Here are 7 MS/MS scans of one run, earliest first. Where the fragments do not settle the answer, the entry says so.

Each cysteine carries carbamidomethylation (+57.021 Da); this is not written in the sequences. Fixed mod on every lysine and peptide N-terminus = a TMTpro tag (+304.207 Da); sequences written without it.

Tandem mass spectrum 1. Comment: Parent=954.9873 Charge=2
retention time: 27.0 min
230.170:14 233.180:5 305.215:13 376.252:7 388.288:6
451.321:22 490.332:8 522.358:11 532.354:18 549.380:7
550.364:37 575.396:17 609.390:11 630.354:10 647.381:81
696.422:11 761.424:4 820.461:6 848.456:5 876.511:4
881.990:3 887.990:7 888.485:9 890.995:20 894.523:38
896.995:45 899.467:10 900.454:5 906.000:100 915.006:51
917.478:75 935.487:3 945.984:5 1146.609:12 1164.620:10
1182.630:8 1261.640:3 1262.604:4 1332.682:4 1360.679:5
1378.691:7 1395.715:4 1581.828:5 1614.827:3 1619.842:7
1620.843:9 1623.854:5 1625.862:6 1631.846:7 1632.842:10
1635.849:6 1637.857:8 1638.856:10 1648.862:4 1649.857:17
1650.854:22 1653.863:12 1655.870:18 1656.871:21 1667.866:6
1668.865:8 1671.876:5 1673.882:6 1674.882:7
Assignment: ARDGGSS(ph)PTSSAK (confidence 98%)
Matched peaks: 451.32 y1+ | 522.36 y2+ | 609.39 y3+ | 696.42 y4+ | 894.52 y6+ | 1262.60 y10+ | 376.25 b1+ | 532.35 b2+ | 647.38 b3+ | 761.42 b5+ | 848.46 b6+ | 876.51 y6-H2O+ | 1164.62 y10-H3PO4+ | 630.35 b3-NH3+ | 917.48 b7-H3PO4+ | 1360.68 b12-H3PO4+ | 820.46 a6+ | 906.00 parent-H3PO4++ | 945.98 parent-H2O++ | 305.22 intact tag

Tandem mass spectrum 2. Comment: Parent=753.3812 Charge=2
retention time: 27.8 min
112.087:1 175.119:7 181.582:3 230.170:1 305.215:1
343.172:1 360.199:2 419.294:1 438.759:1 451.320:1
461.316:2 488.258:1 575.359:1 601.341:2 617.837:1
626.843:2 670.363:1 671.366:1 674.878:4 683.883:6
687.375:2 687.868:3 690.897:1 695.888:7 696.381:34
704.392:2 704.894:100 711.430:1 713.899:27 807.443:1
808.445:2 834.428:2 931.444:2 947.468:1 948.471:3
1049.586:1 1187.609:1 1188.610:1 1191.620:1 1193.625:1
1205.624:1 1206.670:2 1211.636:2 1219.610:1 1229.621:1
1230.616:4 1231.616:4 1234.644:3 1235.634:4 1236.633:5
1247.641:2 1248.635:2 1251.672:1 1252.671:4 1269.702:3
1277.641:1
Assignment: RNYS(ph)LQGQR (confidence 90%)
Matched peaks: 175.12 y1+ | 360.20 y3+ | 488.26 y4+ | 601.34 y5+ | 461.32 b1+ | 575.36 b2+ | 343.17 y3-NH3+ | 670.36 y6-H3PO4+ | 947.47 y8-H3PO4+ | 807.44 b4-H3PO4+ | 704.39 parent-H3PO4++ | 112.09 imm R-NH3 | 305.22 intact tag

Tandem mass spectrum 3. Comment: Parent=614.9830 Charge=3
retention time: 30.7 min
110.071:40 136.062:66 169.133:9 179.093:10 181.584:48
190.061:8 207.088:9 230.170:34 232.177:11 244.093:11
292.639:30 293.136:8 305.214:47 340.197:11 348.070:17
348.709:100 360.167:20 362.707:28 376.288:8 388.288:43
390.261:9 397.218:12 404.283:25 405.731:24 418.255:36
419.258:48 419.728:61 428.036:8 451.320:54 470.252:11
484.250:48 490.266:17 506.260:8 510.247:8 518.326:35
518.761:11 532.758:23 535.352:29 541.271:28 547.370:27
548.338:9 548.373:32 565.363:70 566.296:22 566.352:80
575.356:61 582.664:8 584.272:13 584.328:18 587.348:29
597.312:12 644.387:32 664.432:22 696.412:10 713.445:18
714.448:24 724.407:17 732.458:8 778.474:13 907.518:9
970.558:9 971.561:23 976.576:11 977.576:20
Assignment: VNS(ph)HNENVNK (confidence 99%)
Matched peaks: 451.32 y1+ | 565.36 y2+ | 664.43 y3+ | 778.47 y4+ | 907.52 y5+ | 404.28 b1+ | 518.33 b2+ | 548.34 y2-NH3+ | 587.35 b3-H3PO4+ | 724.41 b4-H3PO4+ | 362.71 b4-H3PO4++ | 419.73 b5-H3PO4++ | 484.25 b6-H3PO4++ | 541.27 b7-H3PO4++ | 376.29 a1+ | 110.07 imm H | 305.21 intact tag

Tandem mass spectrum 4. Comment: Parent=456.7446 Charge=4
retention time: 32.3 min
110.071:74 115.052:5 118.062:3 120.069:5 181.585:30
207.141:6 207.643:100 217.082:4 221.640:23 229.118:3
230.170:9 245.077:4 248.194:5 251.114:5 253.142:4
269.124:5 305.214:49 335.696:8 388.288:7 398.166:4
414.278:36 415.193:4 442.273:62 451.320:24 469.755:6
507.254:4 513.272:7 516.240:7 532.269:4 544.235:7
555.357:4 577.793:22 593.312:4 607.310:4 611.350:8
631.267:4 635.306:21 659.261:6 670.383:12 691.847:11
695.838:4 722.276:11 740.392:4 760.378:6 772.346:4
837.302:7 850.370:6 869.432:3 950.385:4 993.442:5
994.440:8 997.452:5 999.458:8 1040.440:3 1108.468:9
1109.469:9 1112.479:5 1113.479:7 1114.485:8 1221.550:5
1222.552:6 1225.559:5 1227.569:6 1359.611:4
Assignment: HLDEREECK (confidence 99%)
Matched peaks: 451.32 y1+ | 611.35 y2+ | 740.39 y3+ | 869.43 y4+ | 513.27 y5++ | 577.79 y6++ | 635.31 y7++ | 691.85 y8++ | 442.27 b1+ | 221.64 b1++ | 555.36 b2+ | 670.38 b3+ | 335.70 b3++ | 607.31 b7++ | 469.76 b5-NH3++ | 414.28 a1+ | 217.08 int DE-CO | 229.12 int LD | 245.08 int DE | 415.19 int ERE | 544.24 int EREE | 110.07 imm H | 305.21 intact tag

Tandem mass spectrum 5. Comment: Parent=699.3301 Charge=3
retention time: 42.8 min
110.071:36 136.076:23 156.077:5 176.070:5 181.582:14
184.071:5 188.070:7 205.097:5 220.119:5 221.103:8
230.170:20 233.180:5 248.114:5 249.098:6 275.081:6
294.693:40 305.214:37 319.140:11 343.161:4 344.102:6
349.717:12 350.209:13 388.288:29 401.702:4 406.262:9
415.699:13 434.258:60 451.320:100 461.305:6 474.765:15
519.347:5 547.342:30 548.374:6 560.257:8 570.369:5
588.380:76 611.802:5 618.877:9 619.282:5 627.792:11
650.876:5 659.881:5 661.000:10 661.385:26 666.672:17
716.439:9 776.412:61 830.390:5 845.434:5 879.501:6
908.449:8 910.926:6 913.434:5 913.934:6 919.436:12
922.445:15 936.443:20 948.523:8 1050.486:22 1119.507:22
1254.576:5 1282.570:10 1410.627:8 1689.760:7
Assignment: ELNDCNS(ph)YQHK (confidence 99%)
Matched peaks: 451.32 y1+ | 588.38 y2+ | 294.69 y2++ | 716.44 y3+ | 879.50 y4+ | 434.26 b1+ | 547.34 b2+ | 661.39 b3+ | 776.41 b4+ | 936.44 b5+ | 1050.49 b6+ | 570.37 y2-H2O+ | 350.21 y3-NH3++ | 948.52 y5-H3PO4+ | 474.77 y5-H3PO4++ | 611.80 y7-H3PO4++ | 1119.51 b7-H3PO4+ | 1282.57 b8-H3PO4+ | 1410.63 b9-H3PO4+ | 406.26 a1+ | 519.35 a2+ | 908.45 a5+ | 666.67 parent-H3PO4+++ | 275.08 int CN | 343.16 int LND | 110.07 imm H | 136.08 imm Y | 305.21 intact tag

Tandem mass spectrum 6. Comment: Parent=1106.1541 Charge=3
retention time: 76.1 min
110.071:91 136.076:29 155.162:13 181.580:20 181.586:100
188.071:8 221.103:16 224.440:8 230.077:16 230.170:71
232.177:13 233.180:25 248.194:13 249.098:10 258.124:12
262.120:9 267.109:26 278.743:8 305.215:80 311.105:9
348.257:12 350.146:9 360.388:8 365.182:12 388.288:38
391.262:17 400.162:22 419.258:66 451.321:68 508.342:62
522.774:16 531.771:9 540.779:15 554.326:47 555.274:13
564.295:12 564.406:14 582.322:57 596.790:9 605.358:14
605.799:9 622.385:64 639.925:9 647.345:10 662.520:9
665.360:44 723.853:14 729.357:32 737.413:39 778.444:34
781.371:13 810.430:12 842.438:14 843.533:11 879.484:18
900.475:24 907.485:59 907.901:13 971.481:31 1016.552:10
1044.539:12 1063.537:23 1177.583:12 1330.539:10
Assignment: NYM(ox)IEHT(ph)ANDDNSSFNYYDNGK (confidence 65%); alternatively NYM(ox)IEHTANDDNS(ph)SFNYYDNGK (confidence 15%); alternatively NYM(ox)IEHTANDDNSS(ph)FNYYDNGK (confidence 15%)
Matched peaks for the leading candidate: 451.32 y1+ | 508.34 y2+ | 622.39 y3+ | 737.41 y4+ | 900.48 y5+ | 1063.54 y6+ | 1177.58 y7+ | 419.26 b1+ | 582.32 b2+ | 729.36 b3+ | 842.44 b4+ | 971.48 b5+ | 605.36 y3-NH3+ | 665.36 b3-CH4SO+ | 778.44 b4-CH4SO+ | 907.49 b5-CH4SO+ | 1044.54 b6-CH4SO+ | 391.26 a1+ | 554.33 a2+ | 230.08 int ND | 249.10 int EH-H2O | 262.12 int FN | 267.11 int EH | 311.11 int YM(ox) | 110.07 imm H | 136.08 imm Y | 305.22 intact tag

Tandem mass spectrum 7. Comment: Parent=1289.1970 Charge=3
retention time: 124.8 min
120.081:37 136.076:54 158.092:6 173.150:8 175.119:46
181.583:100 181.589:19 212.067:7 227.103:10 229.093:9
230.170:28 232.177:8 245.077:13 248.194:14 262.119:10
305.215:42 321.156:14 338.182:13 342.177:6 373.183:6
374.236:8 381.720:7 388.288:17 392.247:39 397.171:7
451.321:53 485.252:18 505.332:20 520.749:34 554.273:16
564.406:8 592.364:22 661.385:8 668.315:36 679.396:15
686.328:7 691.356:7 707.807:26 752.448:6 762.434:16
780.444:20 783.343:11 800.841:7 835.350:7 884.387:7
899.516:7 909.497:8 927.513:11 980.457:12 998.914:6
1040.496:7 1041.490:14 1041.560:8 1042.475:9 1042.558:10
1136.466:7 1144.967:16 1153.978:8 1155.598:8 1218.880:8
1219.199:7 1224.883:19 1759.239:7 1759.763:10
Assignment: SLSSTFNNIDEYYYS(ph)ADEEDTRDNS(ph)FYR (confidence 45%); alternatively SLSSTFNNIDEYYY(ph)SADEEDTRDNS(ph)FYR (confidence 15%); alternatively SLSSTFNNIDEYY(ph)YSADEEDTRDNS(ph)FYR (confidence 15%); alternatively SLSSTFNNIDEY(ph)YYSADEEDTRDNS(ph)FYR (confidence 15%)
Matched peaks for the leading candidate: 175.12 y1+ | 338.18 y2+ | 485.25 y3+ | 392.25 b1+ | 505.33 b2+ | 592.36 b3+ | 679.40 b4+ | 780.44 b5+ | 927.51 b6+ | 1041.56 b7+ | 1155.60 b8+ | 158.09 y1-NH3+ | 321.16 y2-NH3+ | 554.27 y4-H3PO4+ | 668.32 y5-H3PO4+ | 783.34 y6-H3PO4+ | 1040.50 y8-H3PO4+ | 520.75 y8-H3PO4++ | 661.39 b4-H2O+ | 762.43 b5-H2O+ | 909.50 b6-H2O+ | 752.45 a5+ | 899.52 a6+ | 229.09 int NN | 245.08 int DE | 262.12 int FN | 342.18 int NNI | 373.18 int DTR | 120.08 imm F | 136.08 imm Y | 305.22 intact tag | 1042.56 b7+ M+1

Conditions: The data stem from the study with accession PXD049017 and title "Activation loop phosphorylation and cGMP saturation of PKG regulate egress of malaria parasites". The sample analysed here came from Plasmodium falciparum 3D7. The study examines how stimulation loop phosphorylation (T695) and cGMP binding regulate the Plasmodium falciparum cGMP-dependent protein kinase PKG during egress. Schizonts from a PKG-GFP control line and rapamycin-treated T695A and T695E mutant lines were synchronised with compound 2, released for 15 minutes, and profiled by TMTpro 18-plex phosphoproteomics. All conditions are mixed in each run. Digestion protease: trypsin. These are HCD spectra acquired on Orbitrap Eclipse.